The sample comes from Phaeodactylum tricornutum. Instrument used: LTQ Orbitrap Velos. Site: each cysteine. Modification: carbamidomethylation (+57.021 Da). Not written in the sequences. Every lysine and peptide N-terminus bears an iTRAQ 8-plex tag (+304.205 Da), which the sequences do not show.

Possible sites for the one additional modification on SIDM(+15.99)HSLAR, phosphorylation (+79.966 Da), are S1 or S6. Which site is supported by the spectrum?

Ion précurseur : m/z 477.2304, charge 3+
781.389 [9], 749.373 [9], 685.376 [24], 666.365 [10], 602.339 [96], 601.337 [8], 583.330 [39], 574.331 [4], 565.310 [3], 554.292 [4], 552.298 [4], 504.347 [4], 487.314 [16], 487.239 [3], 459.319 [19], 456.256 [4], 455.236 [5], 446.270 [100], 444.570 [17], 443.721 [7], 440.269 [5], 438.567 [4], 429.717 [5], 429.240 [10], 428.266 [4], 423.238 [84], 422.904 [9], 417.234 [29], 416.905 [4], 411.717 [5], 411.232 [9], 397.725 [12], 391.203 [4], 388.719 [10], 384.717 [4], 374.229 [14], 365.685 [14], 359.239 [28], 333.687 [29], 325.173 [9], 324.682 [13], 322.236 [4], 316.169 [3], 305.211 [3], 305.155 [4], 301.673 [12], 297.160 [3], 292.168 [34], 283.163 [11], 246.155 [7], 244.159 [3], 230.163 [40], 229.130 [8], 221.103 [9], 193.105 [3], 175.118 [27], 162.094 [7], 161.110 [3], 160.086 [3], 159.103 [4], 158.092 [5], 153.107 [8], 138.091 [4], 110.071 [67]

Modification at S1 explains y(5)^2 at 292.168, y(4) at 446.270 and y(5) at 583.330; modification at S6 does not. The modification is assigned to S1: S(+79.97)IDM(+15.99)HSLAR.

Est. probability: 99%
Peak identities: 110.071 immonium H, 158.092 y(1)-NH3, 175.118 y(1), 229.130 y(2)-NH3, 246.155 y(2), 283.163 y(5)-H2O^2, 292.168 y(5)^2, 305.211 cleaved tag, 333.687 y(6)-CH4SO^2, 359.239 y(3), 365.685 y(6)^2, 428.266 y(4)-H2O, 429.240 y(4)-NH3, 443.721 b(5)-H3PO4^2, 444.570 precursor-H3PO4^3, 446.270 y(4), 487.239 b(6)-H3PO4^2, 487.314 b(2)-H3PO4, 583.330 y(5), 602.339 b(3)-H3PO4, 666.365 y(6)-CH4SO, 749.373 b(4)-H3PO4, 781.389 y(7)-CH4SO